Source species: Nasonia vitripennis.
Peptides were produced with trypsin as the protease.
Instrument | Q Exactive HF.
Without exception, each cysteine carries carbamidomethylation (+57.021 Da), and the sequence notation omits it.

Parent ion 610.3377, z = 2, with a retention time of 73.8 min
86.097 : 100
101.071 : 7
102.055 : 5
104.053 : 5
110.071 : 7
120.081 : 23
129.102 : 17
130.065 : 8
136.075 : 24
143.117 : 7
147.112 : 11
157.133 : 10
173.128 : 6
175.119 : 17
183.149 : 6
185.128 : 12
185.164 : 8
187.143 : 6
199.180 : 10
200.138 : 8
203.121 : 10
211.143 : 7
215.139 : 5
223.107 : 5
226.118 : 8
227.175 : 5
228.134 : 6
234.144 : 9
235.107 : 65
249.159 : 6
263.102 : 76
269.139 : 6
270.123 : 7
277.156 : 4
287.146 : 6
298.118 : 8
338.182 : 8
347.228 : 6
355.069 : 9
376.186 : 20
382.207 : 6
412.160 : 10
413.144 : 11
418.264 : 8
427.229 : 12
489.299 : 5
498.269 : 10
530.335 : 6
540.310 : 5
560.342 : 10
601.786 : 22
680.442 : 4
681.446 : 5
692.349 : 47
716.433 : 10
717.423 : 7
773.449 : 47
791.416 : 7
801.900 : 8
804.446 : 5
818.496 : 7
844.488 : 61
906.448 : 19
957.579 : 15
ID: DFIAGGVAAAISK - secure
PTMs: none | Chemical formula: C55H90N14O17 | Calculated monoisotopic mass: 1218.6608 Da | Mass error: +0.0 ppm | Matched intensity: 56% | Bond coverage: 10 of 12 | Species: Nasonia vitripennis | Residues whose order the peaks leave open: D1-F2, G6-V7
Explained peaks:
immonium L/I: 86.097
b2: 263.102
a2: 235.107
y10: 844.488
y9: 773.449
immonium F: 120.081
b3: 376.186
y1-H2O: 129.102
y11: 957.579
IA internal: 185.128
y1: 147.112
y6: 560.342
IA-CO internal: 157.133
y8: 716.433
y2: 234.144
y4: 418.264
GVA internal: 228.134
y3: 347.228
y5: 489.299